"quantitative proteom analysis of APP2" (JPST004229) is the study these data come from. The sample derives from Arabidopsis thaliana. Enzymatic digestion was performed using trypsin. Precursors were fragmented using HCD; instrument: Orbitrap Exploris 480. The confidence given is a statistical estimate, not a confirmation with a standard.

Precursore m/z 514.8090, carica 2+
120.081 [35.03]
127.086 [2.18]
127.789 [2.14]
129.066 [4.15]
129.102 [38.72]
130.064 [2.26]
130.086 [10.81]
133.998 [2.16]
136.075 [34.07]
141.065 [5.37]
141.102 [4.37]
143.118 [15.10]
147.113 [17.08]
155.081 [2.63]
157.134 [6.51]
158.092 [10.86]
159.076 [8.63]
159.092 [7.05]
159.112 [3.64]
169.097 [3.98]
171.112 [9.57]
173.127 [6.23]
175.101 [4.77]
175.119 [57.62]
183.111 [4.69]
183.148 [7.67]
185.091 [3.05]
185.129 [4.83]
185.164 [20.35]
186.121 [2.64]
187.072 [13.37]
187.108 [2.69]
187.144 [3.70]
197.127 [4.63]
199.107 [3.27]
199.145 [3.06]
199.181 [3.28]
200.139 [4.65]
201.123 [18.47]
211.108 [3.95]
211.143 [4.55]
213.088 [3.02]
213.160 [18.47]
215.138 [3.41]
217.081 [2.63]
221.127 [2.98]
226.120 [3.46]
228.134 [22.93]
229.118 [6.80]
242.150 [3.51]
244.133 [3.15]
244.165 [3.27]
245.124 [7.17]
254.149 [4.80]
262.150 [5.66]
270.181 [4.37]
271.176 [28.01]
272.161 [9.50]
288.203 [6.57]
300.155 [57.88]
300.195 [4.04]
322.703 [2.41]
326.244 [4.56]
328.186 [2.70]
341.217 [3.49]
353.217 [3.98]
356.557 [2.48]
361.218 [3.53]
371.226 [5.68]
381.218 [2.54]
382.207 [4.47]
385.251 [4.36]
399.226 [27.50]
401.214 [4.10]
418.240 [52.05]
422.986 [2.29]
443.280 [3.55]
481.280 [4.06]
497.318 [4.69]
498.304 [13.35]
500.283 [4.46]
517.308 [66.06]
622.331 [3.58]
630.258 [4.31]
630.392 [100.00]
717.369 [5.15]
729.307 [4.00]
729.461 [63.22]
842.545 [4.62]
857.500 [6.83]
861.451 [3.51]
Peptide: ADIVLVGVSR, high
Mods: none | Formula: C45H81N13O14 | Calculated mass: 1027.6026 Da | Precursor mass error: +0.8 ppm | Matched intensity: 57% | Bond coverage: 8 of 9 | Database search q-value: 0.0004
What each peak is: 158.092: y1-NH3; 159.076: a2; 159.112: VS-CO internal; 169.097: VS-H2O internal; 175.119: y1; 185.164: IV-CO internal; 187.072: b2; 187.108: VS internal; 201.123: DI-CO internal; 213.160: IV internal; 229.118: DI internal; 245.124: y2-NH3; 262.150: y2; 270.181: LVG internal; 272.161: a3; 300.155: b3; 326.244: IVL internal; 328.186: DIV internal; 361.218: y3; 371.226: a4; 399.226: b4; 401.214: y4-NH3; 418.240: y4; 500.283: y5-NH3; 517.308: y5; 630.392: y6; 729.461: y7; 842.545: y8